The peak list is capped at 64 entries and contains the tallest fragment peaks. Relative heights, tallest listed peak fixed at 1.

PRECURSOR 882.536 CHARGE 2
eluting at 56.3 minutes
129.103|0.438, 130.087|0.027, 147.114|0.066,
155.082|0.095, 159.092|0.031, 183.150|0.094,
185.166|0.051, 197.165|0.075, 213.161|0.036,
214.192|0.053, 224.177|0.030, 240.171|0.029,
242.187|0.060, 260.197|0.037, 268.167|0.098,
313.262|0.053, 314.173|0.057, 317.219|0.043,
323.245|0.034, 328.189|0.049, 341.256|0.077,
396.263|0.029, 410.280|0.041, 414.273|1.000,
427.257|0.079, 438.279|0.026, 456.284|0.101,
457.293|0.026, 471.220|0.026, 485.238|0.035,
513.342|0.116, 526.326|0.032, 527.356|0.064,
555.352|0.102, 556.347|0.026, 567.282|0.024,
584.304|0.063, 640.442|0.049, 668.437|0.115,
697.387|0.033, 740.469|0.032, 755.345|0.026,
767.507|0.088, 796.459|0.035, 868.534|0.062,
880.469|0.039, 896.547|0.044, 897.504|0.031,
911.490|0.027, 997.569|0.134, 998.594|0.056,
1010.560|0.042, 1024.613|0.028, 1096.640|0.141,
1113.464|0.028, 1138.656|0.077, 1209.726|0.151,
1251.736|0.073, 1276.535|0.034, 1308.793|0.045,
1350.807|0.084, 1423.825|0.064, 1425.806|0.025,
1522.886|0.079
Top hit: KIVDVLVEQNIVPGIK 99%
Chemical formula: C81H142N20O23; Explained intensity: 83%; Neutral mass: 1763.057 Da
What each peak is:
129.103|0.438 = y1-18, 130.087|0.027 = y1-17, 147.114|0.066 = y1,
155.082|0.095 = internal PG, 159.092|0.031 = ?, 183.150|0.094 = ?,
185.166|0.051 = internal IV-28, 197.165|0.075 = ?, 213.161|0.036 = internal IV,
214.192|0.053 = a2, 224.177|0.030 = b2-18, 240.171|0.029 = ?,
242.187|0.060 = b2, 260.197|0.037 = y2, 268.167|0.098 = internal PGI,
313.262|0.053 = a3, 314.173|0.057 = internal VDV, 317.219|0.043 = y3,
323.245|0.034 = b3-18, 328.189|0.049 = internal IVD, 341.256|0.077 = b3,
396.263|0.029 = y4-18, 410.280|0.041 = ?, 414.273|1.000 = y4,
427.257|0.079 = internal IVDV, 438.279|0.026 = ?, 456.284|0.101 = b4,
457.293|0.026 = ?, 471.220|0.026 = internal VEQN, 485.238|0.035 = internal EQNI,
513.342|0.116 = y5, 526.326|0.032 = ?, 527.356|0.064 = a5,
555.352|0.102 = b5, 556.347|0.026 = ?, 567.282|0.024 = ?,
584.304|0.063 = ?, 640.442|0.049 = a6, 668.437|0.115 = b6,
697.387|0.033 = ?, 740.469|0.032 = y7, 755.345|0.026 = ?,
767.507|0.088 = b7, 796.459|0.035 = ?, 868.534|0.062 = y8,
880.469|0.039 = ?, 896.547|0.044 = b8, 897.504|0.031 = ?,
911.490|0.027 = ?, 997.569|0.134 = y9, 998.594|0.056 = ?,
1010.560|0.042 = ?, 1024.613|0.028 = b9, 1096.640|0.141 = y10,
1113.464|0.028 = ?, 1138.656|0.077 = b10, 1209.726|0.151 = y11,
1251.736|0.073 = b11, 1276.535|0.034 = ?, 1308.793|0.045 = y12,
1350.807|0.084 = b12, 1423.825|0.064 = y13, 1425.806|0.025 = ?,
1522.886|0.079 = y14

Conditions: The digestion used trypsin. Fragmentation method: HCD.